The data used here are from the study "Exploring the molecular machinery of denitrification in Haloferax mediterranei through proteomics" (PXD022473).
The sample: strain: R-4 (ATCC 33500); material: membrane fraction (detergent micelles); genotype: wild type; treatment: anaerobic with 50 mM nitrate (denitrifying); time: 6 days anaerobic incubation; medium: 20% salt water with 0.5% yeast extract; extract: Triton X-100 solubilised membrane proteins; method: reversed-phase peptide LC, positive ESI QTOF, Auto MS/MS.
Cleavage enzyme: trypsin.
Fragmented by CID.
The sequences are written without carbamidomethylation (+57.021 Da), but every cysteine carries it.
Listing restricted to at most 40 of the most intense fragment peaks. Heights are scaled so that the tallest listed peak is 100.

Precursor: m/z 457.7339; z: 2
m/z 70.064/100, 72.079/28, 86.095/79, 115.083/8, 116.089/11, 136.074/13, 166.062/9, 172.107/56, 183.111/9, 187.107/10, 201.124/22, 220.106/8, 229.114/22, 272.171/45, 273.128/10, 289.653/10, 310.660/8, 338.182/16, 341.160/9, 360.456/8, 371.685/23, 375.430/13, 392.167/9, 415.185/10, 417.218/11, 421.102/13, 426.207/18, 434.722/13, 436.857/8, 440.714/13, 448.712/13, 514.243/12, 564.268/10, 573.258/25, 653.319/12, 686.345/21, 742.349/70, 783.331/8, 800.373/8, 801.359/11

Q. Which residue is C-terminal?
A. R, that is, arginine.

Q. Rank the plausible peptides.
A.
  LDIGEDPR: high

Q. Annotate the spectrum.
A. 70.064 -> Imm-P; 86.095 -> Imm-L/I; 201.124 -> a2; 229.114 -> b2; 272.171 -> y2; 573.258 -> y5; 686.345 -> y6; 801.359 -> y7

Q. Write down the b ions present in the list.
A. b2.